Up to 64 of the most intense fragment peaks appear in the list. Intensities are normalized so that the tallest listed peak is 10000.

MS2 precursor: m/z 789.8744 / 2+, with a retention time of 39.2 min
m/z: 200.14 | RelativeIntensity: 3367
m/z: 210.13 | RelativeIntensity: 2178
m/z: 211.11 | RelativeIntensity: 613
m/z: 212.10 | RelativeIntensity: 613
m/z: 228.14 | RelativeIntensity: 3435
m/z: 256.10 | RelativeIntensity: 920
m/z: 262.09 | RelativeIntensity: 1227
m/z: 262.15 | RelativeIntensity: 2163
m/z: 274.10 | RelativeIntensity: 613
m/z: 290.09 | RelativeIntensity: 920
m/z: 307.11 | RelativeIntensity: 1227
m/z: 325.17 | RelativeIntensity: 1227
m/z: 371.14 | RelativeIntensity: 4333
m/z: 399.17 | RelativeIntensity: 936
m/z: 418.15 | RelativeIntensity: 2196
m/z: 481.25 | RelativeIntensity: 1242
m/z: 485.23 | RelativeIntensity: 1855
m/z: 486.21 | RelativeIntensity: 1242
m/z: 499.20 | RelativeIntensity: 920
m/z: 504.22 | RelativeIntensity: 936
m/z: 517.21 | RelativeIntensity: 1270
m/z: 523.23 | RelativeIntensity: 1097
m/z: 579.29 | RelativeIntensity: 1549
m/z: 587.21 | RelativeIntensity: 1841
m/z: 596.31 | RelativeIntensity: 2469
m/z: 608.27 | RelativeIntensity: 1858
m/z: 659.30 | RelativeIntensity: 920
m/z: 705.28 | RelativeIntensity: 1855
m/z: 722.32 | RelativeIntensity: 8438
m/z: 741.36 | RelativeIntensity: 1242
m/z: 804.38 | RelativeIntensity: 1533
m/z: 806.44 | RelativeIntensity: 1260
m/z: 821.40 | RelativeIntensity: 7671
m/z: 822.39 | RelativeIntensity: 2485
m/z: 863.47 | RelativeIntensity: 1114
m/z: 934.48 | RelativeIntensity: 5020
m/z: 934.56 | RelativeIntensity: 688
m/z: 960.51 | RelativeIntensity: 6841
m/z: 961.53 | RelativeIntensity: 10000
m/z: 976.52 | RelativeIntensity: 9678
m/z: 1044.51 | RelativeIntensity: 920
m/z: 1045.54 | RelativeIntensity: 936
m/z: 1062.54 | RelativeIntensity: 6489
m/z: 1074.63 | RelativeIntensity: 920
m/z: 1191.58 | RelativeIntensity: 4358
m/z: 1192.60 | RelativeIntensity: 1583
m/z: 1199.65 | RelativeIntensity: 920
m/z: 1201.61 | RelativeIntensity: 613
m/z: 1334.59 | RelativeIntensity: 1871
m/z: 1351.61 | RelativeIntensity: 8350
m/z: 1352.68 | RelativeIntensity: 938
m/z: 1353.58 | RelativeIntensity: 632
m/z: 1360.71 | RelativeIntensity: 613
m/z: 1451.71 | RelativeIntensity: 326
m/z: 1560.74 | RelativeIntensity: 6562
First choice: QVC[Carbamidomethyl]EQLVNSQMSR (confident, 99%)
Elemental formula: C62H107N21O23S2
Calculated monoisotopic mass: 1577.7290 Da
Precursor error: +3.3 ppm
Matched intensity: 46%
Backbone bonds with an ion: 8 of 12
Order taken from the database: Q1-V2, S9-M11, S12-R13
Ions assigned: a2 at 200.14, b2 at 228.14, y2 at 262.15, b3-NH3 at 371.14, b4-H2O at 499.20, y4-NH3 at 504.22, b4 at 517.21, y5 at 608.27, y6 at 722.32, y7-NH3 at 804.38, y7 at 821.40, y8 at 934.48, y9-H2O at 1044.51, y9 at 1062.54, y10 at 1191.58, y11-NH3 at 1334.59, y11 at 1351.61

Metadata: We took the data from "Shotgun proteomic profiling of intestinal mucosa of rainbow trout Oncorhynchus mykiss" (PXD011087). Sample from Oncorhynchus mykiss. Sample details: material: posterior intestinal mucosa; treatment: mock exposure (sterile tryptic soya broth); time: 3 days post exposure; extract: FASP tryptic digest. The digest was prepared with trypsin. Instrument: TripleTOF 5600.